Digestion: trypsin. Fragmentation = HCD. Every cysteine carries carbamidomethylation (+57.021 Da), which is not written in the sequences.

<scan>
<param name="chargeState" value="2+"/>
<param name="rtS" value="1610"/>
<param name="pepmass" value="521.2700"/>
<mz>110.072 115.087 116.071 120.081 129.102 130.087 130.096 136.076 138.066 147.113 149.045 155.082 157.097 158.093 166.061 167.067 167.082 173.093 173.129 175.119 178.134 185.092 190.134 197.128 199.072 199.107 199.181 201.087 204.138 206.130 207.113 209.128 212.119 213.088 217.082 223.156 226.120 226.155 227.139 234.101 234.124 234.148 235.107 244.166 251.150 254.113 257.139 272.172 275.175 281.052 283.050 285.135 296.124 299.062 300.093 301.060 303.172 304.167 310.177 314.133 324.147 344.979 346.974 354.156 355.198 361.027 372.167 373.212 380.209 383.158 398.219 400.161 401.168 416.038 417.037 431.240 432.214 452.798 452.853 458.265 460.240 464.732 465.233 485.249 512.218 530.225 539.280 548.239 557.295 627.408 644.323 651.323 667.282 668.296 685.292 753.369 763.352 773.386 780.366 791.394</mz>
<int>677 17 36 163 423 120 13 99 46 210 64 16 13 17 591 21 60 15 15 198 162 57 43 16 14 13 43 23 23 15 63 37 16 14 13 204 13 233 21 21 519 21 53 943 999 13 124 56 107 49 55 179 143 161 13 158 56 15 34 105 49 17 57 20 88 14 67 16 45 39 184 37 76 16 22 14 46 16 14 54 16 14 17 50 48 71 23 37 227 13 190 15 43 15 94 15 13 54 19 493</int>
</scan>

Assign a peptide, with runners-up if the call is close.
IHFSPSEPK
How sure: 0.99

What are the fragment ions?
| m/z | ion |
|---|---|
| 147.113 | y1 |
| 244.166 | y2 |
| 373.212 | y3 |
| 460.240 | y4 |
| 557.295 | y5 |
| 644.323 | y6 |
| 791.394 | y7 |
| 464.732 | y8++ |
| 251.150 | b2 |
| 398.219 | b3 |
| 485.249 | b4 |
| 129.102 | y1-H2O |
| 130.087 | y1-NH3 |
| 226.155 | y2-H2O |
| 227.139 | y2-NH3 |
| 355.198 | y3-H2O |
| 539.280 | y5-H2O |
| 773.386 | y7-H2O |
| 380.209 | b3-H2O |
| 234.124 | b4-H2O++ |
| 651.323 | b6-H2O |
| 780.366 | b7-H2O |
| 223.156 | a2 |
| 157.097 | internal-SP-CO |
| 167.082 | internal-SP-H2O |
| 185.092 | internal-SP |
| 199.072 | internal-SE-H2O |
| 207.113 | internal-FS-CO |
| 217.082 | internal-SE |
| 235.107 | internal-FS |
| 257.139 | internal-HF-CO |
| 285.135 | internal-HF |
| 296.124 | internal-PSE-H2O |
| 314.133 | internal-PSE |
| 354.156 | internal-HFS-H2O |
| 372.167 | internal-HFS |
| 401.168 | internal-SPSE |
| 110.072 | imm(H) |
| 120.081 | imm(F) |

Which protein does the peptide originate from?
Abnormal spindle-like microcephaly-associated protein (ASPM, Q8IZT6), residues 602 to 610.

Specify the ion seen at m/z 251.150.
m/z 251.150 represents b2, namely the first 2 residues (IH), charge 1+.